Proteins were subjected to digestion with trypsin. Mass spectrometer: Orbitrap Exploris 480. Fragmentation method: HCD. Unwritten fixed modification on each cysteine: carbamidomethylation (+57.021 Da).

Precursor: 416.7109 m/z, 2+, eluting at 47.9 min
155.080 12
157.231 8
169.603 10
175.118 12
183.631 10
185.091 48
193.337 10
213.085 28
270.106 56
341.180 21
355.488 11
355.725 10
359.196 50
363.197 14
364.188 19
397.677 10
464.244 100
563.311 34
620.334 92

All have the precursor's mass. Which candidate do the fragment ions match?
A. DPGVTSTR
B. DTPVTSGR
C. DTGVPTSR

Answer: A
b and y ions matched to peaks: 8 for A, 2 for B and 3 for C.

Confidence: 99%
Interpreted peaks:
- 175.118: y1
- 363.197: y3
- 464.244: y4
- 563.311: y5
- 620.334: y6
- 359.196: y7++
- 213.085: b2
- 270.106: b3
- 185.091: a2
- 155.080: int PG